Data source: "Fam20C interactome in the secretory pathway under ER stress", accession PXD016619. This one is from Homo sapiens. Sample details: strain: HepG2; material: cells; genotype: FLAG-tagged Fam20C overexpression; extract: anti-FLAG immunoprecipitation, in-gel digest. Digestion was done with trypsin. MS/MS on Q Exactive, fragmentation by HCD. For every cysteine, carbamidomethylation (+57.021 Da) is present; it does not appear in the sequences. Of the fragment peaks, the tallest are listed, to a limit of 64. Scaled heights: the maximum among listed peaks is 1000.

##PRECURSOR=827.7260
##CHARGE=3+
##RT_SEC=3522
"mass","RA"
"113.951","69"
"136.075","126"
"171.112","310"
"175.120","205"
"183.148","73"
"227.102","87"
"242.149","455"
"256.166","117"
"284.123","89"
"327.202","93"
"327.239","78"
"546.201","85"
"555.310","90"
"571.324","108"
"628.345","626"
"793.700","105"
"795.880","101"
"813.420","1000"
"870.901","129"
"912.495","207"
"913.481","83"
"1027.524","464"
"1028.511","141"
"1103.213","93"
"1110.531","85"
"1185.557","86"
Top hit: VAALAEGEPEGPWM[Oxidation]DVGQGPGLER [90%]
PTMs: oxidation on M14 | Formula: C107H165N29O37S | Calculated monoisotopic mass: 2480.1642 Da | Explained intensity: 80% | Protein's organism: Homo sapiens | Residues whose order the peaks leave open: V1-A2, L4-E6, G7-E8, P9-M14, G17-Q18, P20-E23
Assignments: {"y1": 175.120, "y5": 571.324, "y6": 628.345, "y8": 813.420, "y9": 912.495, "y10": 1027.524, "y16^2": 870.901, "b2": 171.112, "b3": 242.149, "b6": 555.310, "internal EP": 227.102, "internal AAL": 256.166, "internal GEP": 284.123, "internal AALA": 327.202, "internal PWM[Oxidation]D": 546.201}